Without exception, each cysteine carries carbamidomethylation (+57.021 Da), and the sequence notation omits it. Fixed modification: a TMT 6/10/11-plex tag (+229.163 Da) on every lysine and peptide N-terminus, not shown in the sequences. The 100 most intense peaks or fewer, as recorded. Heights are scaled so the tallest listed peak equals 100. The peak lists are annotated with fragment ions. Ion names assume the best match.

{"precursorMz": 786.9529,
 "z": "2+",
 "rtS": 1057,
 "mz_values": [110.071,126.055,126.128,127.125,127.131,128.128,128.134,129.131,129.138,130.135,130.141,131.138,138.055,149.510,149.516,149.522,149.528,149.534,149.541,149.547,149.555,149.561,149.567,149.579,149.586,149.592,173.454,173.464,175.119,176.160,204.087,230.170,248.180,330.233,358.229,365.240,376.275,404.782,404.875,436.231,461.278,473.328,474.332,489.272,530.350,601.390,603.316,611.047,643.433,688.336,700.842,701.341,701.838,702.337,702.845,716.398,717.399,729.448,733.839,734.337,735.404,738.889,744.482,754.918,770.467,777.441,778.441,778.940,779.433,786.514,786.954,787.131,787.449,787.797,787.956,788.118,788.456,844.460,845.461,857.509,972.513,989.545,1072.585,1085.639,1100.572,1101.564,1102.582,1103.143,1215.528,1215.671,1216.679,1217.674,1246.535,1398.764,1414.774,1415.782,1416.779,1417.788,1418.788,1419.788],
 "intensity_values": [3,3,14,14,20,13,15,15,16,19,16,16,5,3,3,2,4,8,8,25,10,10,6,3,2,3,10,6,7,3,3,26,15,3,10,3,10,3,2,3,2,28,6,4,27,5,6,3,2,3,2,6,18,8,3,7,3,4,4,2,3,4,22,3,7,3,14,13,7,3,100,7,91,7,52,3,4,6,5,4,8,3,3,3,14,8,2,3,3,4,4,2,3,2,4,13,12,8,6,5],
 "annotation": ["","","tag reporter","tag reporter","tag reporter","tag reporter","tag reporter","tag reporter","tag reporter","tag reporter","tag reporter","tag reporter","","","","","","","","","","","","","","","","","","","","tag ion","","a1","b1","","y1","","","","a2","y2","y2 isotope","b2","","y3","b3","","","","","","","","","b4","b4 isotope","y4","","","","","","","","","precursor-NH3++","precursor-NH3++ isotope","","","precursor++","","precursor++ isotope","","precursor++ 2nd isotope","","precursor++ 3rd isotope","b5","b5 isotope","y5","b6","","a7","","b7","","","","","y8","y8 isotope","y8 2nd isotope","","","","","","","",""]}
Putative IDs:
  QMNLQQQPK, 99%
Monoisotopic mass: 1571.8859 Da
Precursor mass error: +3.4 ppm
Bonds covered: 8 of 8
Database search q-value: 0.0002
Measured neutral mass: 1571.891 Da
Order taken from the database: none

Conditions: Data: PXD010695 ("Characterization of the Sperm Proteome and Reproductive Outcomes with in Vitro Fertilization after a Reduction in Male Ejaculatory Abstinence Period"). The sample analysed here came from Homo sapiens. The sample: material: sperm from semen; clinical group: normal. The digestion used trypsin. Spectra were recorded on Orbitrap Fusion using HCD fragmentation.